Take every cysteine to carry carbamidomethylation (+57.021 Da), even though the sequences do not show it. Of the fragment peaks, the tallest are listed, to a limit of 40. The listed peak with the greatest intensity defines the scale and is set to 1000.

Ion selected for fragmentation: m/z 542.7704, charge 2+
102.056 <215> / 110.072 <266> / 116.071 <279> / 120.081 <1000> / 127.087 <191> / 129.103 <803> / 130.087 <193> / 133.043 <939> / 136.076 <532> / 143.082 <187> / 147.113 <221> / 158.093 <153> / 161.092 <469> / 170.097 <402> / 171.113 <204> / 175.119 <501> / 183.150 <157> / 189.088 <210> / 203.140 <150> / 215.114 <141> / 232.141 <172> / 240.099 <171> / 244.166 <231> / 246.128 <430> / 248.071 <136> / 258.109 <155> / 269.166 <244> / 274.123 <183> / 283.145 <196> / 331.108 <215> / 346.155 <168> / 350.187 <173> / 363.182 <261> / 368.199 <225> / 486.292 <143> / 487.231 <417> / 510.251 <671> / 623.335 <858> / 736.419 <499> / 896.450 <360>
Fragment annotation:
* 175.119 = y1
* 232.141 = y2
* 363.182 = y3
* 510.251 = y4
* 623.335 = y5
* 736.419 = y6
* 896.450 = y7
* 189.088 = b2
* 158.093 = y1-NH3
* 215.114 = y2-NH3
* 346.155 = y3-NH3
* 331.108 = b3-H2O
* 161.092 = a2
* 246.128 = internal CL-CO
* 248.071 = internal SC
* 274.123 = internal CL
* 120.081 = immonium F
* 133.043 = immonium C(cam)
Best match: TSCLLFMGR - firm
Modified residues: only the fixed ones
Formula: C46H77N13O13S2
Error: +5.3 ppm
Explained intensity: 56%
Neutral mass: 1083.526 Da

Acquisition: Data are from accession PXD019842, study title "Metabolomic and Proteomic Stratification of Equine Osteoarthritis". The sample is from Equus caballus. The sample: material: synovial fluid; extract: ProteoMiner depleted. Digestion of the proteins employed trypsin. The spectra were recorded on Q Exactive.